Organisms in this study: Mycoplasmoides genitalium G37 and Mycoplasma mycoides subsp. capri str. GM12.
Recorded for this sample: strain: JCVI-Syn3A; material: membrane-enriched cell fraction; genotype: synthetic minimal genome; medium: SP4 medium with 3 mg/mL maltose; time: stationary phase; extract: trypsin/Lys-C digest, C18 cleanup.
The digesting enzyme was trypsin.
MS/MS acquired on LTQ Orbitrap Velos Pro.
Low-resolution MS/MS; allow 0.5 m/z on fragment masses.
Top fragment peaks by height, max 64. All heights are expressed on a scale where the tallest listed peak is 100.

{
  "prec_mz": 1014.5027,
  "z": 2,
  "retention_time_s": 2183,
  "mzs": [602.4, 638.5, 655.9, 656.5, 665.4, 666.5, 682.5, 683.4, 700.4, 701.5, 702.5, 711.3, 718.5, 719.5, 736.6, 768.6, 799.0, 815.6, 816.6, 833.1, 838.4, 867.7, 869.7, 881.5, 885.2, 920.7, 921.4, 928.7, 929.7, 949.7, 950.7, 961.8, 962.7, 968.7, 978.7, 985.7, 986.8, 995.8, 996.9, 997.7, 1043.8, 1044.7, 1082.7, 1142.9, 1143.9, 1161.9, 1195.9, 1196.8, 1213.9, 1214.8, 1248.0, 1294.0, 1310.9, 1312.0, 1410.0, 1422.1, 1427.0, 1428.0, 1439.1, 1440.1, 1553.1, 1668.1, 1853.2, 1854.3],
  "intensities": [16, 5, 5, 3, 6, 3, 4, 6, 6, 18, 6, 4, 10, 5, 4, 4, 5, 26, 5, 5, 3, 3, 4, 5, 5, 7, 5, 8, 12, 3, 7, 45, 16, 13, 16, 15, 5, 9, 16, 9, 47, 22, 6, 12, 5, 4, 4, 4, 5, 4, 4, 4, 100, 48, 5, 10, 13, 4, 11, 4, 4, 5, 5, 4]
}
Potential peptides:
1) STATDNQPAVDINVLQGER: very high
Modifications: none
Calculated mass: 2026.9920 Da
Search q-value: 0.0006
Protein: Chaperone protein DnaK (dnaK, Q6MT06)
Precursor neutral mass: 2026.991 Da
Annotated peaks: 1310.9 y12, 1312.0 y12 isotope, 1043.8 y9, 815.6 y7 or b8, 1044.7 y9 isotope, 701.5 y6 or b7-NH3, 602.4 y5, 985.7 b10, 1427.0 b14, 968.7 b10-NH3, 1142.9 y10, 1439.1 y13, 1422.1 y13-NH3, 718.5 b7, 928.7 y8, 920.7 y17++, 700.4 b7-H2O, 1082.7 b11-H2O, 683.4 y6-H2O, 885.2 y16++, 1410.0 b14-NH3, 986.8 b10 isotope, 719.5 b7 isotope, 1143.9 y10 isotope, 1440.1 y13 isotope, 1553.1 y14, 1428.0 b14 isotope, 869.7 b9-NH3, 1294.0 y12-NH3